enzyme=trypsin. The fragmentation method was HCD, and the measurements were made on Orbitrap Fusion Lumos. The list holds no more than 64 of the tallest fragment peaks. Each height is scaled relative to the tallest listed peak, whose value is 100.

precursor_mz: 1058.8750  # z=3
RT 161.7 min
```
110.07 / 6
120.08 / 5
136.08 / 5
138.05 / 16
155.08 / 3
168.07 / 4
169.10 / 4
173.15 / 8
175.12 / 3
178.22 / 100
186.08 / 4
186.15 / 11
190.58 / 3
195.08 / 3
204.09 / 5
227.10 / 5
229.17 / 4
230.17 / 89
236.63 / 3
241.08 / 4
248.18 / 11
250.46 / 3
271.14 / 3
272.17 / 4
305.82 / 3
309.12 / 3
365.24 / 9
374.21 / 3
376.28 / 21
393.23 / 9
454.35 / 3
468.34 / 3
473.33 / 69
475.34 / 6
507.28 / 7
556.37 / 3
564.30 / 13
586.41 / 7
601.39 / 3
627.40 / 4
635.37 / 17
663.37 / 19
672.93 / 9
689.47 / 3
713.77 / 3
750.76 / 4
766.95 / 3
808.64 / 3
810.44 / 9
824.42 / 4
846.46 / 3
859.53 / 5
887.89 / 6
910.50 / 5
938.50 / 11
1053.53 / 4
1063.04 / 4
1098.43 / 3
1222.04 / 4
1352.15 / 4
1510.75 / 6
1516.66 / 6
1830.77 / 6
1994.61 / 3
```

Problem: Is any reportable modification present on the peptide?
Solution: Yes. What should be reported: a TMT 6/10/11-plex tag on the N-terminus, carbamidomethylation on C8, carbamidomethylation on C9, a TMT 6/10/11-plex tag on K14, carbamidomethylation on C17 and a TMT 6/10/11-plex tag on K21.

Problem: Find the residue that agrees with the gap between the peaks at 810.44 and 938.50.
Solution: The separation is 128.06, consistent with glutamine (Q) at residue mass 128.06.

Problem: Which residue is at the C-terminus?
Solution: Residue: lysine (K).

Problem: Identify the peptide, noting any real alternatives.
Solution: [TMT6plex]-YNGVFQEC[Carbamidomethyl]C[Carbamidomethyl]QAEDK[TMT6plex]GAC[Carbamidomethyl]LLPK[TMT6plex]
Confidence in the match: 0.99

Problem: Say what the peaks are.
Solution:
230.17: whole tag
473.33: y2
376.28: y1
663.37: b4
635.37: a4
564.30: b3
938.50: b6
810.44: b5
365.24: a1
672.93: y8^2+
393.23: b1
507.28: b2
586.41: y3
1830.77: b13
136.08: Y immonium
910.50: a6
120.08: F immonium
859.53: y5
271.14: NGV internal